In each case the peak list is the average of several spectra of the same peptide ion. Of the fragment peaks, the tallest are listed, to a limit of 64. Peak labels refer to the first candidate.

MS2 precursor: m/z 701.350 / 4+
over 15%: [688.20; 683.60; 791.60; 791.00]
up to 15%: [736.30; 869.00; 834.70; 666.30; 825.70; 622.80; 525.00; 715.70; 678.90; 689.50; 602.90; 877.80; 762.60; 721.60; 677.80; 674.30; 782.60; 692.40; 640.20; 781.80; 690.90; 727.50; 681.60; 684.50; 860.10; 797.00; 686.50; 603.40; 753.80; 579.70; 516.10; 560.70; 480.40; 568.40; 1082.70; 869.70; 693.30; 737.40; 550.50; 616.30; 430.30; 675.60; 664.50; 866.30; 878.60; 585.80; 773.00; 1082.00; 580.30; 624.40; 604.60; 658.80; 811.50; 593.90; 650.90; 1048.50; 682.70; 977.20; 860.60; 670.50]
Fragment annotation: {"y_4": 430.30, "y_9": 811.50, "y_15²⁺": 683.60, "y_17²⁺ +TG": 762.60, "y_18²⁺ +G": 791.00, "y_19²⁺ +S": 834.70, "b_7": 736.30, "b_11": 1048.50, "y_15-H2O²⁺": 674.30, "y_6 or y_14²⁺": 640.20, "y_20²⁺ or b_20²⁺": 877.80}
First choice: APPQTQLPSGASSGTGSASATHGGGPLPGTR
Estimated probability: 99%
Formula: C116H188N38O43 | Explained intensity: 22% | Protein's organism: Rattus norvegicus

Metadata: Taxon: Rattus norvegicus. Ions fragmented via CID. The fragment scans are low resolution (about ±0.5 m/z).